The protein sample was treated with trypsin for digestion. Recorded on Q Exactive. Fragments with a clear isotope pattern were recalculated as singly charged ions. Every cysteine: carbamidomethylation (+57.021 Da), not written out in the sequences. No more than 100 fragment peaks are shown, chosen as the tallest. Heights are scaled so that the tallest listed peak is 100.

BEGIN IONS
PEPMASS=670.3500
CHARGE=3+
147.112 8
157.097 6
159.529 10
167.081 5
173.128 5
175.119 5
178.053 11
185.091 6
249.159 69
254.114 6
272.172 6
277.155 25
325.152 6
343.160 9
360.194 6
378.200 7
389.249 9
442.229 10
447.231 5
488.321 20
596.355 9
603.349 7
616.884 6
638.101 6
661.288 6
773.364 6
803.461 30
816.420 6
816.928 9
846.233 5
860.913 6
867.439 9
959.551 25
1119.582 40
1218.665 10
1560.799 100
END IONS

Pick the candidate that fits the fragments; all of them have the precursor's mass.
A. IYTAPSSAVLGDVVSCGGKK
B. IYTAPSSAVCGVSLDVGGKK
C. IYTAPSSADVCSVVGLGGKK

The answer is B, IYTAPSSAVCGVSLDVGGKK. The number of matched b and y ions is 8 for A, 12 for B and 7 for C.

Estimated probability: 0.99
Marked peaks: 147.112 [y1], 157.097 [int. GV], 167.081 [int. PS-H2O], 185.091 [int. PS], 249.159 [a2], 277.155 [b2], 343.160 [int. APSS], 360.194 [b3-H2O], 378.200 [b3], 389.249 [y4], 442.229 [int. PSSAV], 488.321 [y5], 603.349 [y6], 803.461 [y8], 816.420 [y17(2+)], 816.928 [y17(2+) isotope], 959.551 [y10], 1119.582 [y11], 1218.665 [y12], 1560.799 [y16]